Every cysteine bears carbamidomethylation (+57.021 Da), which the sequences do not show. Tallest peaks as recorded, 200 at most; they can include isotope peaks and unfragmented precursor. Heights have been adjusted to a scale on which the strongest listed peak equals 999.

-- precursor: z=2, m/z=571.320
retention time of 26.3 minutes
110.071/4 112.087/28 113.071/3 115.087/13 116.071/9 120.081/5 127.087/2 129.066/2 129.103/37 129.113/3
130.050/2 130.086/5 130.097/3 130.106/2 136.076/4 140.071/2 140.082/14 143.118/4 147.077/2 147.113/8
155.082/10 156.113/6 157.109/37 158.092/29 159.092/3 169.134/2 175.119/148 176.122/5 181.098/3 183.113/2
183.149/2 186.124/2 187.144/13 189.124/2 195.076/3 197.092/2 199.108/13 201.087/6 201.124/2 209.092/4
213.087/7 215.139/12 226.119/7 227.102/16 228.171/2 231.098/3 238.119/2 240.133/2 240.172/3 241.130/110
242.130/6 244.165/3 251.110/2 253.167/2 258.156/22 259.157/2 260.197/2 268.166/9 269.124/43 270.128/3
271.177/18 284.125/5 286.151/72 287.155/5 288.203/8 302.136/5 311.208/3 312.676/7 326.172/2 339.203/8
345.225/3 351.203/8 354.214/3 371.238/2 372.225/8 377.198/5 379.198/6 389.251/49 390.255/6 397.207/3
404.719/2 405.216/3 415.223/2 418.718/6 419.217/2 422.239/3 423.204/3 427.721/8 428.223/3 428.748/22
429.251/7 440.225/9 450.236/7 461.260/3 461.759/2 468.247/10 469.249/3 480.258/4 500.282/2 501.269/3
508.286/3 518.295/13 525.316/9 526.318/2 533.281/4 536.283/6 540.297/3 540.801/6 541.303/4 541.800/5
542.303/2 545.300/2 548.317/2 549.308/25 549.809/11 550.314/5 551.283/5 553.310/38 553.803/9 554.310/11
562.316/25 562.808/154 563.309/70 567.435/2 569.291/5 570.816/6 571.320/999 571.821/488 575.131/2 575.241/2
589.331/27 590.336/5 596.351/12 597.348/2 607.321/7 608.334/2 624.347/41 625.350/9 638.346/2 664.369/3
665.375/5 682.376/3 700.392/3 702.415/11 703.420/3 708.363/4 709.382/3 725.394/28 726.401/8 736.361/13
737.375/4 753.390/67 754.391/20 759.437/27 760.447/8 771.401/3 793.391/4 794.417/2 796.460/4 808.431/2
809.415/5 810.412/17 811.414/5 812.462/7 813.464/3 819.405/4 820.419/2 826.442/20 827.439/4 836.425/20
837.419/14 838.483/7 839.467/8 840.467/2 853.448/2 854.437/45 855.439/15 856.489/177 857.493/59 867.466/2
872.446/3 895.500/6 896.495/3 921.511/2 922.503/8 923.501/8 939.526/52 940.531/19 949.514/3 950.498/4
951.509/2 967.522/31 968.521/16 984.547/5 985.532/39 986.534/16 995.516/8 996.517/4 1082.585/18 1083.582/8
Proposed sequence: REPGLAETLR 0.99
Formula: C48H84N16O16 | Backbone bonds with an ion: 9 of 9 | Neutral mass: 1140.625 Da | Residues whose order the peaks leave open: none
Fragment annotation:
112.087	imm R-NH3
127.087	int. PG-CO
129.113	a1
155.082	int. PG
157.109	y1-H2O
158.092	y1-NH3
175.119	y1
176.122	y1 13C
187.144	int. TL-CO
199.108	int. EP-CO
201.087	int. AE
209.092	int. EP-H2O
213.087	int. ET-H2O
215.139	int. TL
227.102	int. EP
231.098	int. ET
258.156	a2
259.157	a2 13C
268.166	int. PGL
269.124	b2-NH3
270.128	b2-NH3 13C
271.177	y2-NH3
284.125	int. EPG
286.151	b2
287.155	b2 13C
288.203	y2
302.136	int. AET
312.676	b6(2+)
339.203	int. PGLA
371.238	y3-H2O
372.225	y3-NH3
377.198	b7(2+)
389.251	y3
390.255	y3 13C
397.207	int. EPGL
418.718	b8-H2O(2+)
419.217	b8-H2O(2+) 13C
427.721	b8(2+)
428.223	b8(2+) 13C
428.748	y8(2+)
429.251	y8(2+) 13C
440.225	b4
468.247	int. PGLAE
469.249	int. PGLAE 13C
500.282	y4-H2O
501.269	y4-NH3
518.295	y4
525.316	a5
526.318	a5 13C
536.283	b5-NH3
553.310	b5
554.310	b5 13C
562.316	parent-H2O(2+)
562.808	parent-NH3(2+)
563.309	parent-NH3(2+) 13C
569.291	int. PGLAET
571.320	parent(2+)
571.821	parent(2+) 13C
589.331	y5
590.336	y5 13C
596.351	a6
597.348	a6 13C
607.321	b6-NH3
624.347	b6
625.350	b6 13C
702.415	y6
703.420	y6 13C
725.394	a7
726.401	a7 13C
736.361	b7-NH3
753.390	b7
754.391	b7 13C
759.437	y7
760.447	y7 13C
826.442	a8
827.439	a8 13C
836.425	b8-H2O
838.483	y8-H2O
839.467	y8-NH3
840.467	y8-NH3 13C
854.437	b8
855.439	b8 13C
856.489	y8
857.493	y8 13C
939.526	a9
940.531	a9 13C
949.514	b9-H2O
950.498	b9-NH3
951.509	b9-NH3 13C
967.522	b9
968.521	b9 13C
985.532	y9
986.534	y9 13C

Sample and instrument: Experimental condition: run type: standard. Fragmentation method: HCD. Origin: chemical peptide synthesis.